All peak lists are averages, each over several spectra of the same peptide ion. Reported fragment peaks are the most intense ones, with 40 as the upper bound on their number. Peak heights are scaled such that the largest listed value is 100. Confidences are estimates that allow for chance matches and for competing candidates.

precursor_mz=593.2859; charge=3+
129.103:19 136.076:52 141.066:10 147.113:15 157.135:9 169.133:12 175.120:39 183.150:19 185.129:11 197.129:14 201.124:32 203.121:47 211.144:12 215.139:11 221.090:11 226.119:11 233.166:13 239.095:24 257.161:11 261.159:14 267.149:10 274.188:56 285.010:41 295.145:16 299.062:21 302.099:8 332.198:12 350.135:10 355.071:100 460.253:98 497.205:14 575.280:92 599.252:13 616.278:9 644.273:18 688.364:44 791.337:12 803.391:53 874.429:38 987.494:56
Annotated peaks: y1 175.120, y2 274.188, y4 460.253, y5 575.280, y6 688.364, y7 803.391, y8 874.429, b4 497.205, b5 644.273, b6 791.337, y2-NH3 257.161, a5 616.278, int(LA-CO) 157.135, int(LA) 185.129, int(GY) 221.090, int(FL-CO) 233.166, int(FL) 261.159, int(FF-CO) 267.149, int(FF) 295.145, int(DGE) 302.099, int(FLA) 332.198, int(GYE) 350.135, imm. Y 136.076
Assignment: FGYEFFLADLDGEVR
Est. probability: 0.99
Modifications: none
Elemental formula: C84H116N18O25
Calculated mass: 1776.8359 Da
Explained intensity: 59%
Bond coverage: 10 of 14
Source protein: Metalloprotease TldD (tldD, P0AGG8)
Residues: 208-222
Taxon: Escherichia coli
Residues whose order the peaks leave open: F1-E4, G12-E13

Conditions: Organism: Escherichia coli. MS/MS fragmentation: HCD.